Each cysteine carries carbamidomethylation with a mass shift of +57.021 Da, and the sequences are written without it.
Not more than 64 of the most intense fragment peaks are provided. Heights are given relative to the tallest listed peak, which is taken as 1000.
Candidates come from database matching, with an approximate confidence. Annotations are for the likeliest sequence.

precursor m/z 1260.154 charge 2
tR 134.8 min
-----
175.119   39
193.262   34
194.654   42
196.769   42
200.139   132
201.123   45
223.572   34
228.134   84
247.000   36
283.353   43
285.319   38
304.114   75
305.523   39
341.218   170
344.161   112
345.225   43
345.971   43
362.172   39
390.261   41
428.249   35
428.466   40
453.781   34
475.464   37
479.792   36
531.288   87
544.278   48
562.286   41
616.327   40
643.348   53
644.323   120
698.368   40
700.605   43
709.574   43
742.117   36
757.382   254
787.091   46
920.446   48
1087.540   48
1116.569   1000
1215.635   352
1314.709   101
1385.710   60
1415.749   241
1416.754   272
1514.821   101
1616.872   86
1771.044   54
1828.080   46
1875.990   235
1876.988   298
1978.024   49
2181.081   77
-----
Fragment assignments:
175.12,y1
345.23,y3
531.29,y5
757.38,y7
920.45,y8
1116.57,y10
1215.64,y11
1314.71,y12
1415.75,y13
1514.82,y14
1875.99,y17
228.13,b2
341.22,b3
428.25,b4
644.32,b6
1087.54,b10-NH3
200.14,a2
616.33,a6
201.12,internal LS
304.11,internal SDT
344.16,internal TPY-H2O
362.17,internal TPY
562.29,internal PYTVT
1416.75,y13 13C
1876.99,y17 13C
ID: NLLSDTPYTVTVVPVYPEGEGLR, confident, 99%
Modified residues: none
Calculated mass: 2518.2955 Da
Share of listed intensity explained: 77%
Bond coverage: 14 of 22
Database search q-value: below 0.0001
Source protein: Collagen alpha-1(XII) chain (COL12A1, A0A8C4ID54)
Residues: 2350-2372
Species: Dicentrarchus labrax

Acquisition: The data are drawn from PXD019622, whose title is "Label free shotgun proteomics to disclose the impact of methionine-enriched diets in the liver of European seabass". Source species: Dicentrarchus labrax. Experimental condition: material: liver; time: 85 days of feeding. Proteolytic enzyme: trypsin. Note that the instrument was Q Exactive.